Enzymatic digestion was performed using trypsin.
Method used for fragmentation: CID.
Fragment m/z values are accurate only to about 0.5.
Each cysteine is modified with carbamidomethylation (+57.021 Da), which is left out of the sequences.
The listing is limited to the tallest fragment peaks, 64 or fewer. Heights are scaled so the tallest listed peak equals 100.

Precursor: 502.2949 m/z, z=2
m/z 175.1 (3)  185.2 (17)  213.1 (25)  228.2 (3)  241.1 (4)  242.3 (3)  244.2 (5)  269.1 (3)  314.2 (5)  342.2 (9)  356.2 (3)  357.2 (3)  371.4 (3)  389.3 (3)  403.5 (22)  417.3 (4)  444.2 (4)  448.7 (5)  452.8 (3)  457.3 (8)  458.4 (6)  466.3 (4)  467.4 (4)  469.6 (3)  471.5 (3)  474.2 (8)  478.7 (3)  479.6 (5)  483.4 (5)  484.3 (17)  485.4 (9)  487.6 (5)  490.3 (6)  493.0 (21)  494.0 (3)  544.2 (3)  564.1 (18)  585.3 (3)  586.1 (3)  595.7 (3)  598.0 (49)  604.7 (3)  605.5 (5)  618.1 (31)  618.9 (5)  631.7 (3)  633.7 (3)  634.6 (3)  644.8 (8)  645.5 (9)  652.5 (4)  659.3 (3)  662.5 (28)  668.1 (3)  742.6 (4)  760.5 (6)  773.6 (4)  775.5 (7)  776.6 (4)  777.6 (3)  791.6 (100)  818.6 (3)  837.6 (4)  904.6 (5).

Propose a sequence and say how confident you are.
VLEGFTLPK - firm

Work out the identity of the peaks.
- y2, 244.2
- y5, 605.5
- y6, 662.5
- y7, 791.6
- y8, 904.6
- b2, 213.1
- b3, 342.2
- b7, 760.5
- y6-17, 645.5
- y7-18, 773.6
- b7-18, 742.6
- a2, 185.2
- a3, 314.2

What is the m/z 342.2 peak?
At m/z 342.2: b3, corresponding to the first 3 residues (VLE), charge 1+.

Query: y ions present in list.
y2, y5, y6, y7 and y8.

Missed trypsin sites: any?
Zero missed sites.

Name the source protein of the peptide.
Xylulose kinase (xylB, P39211), residues 128 to 136.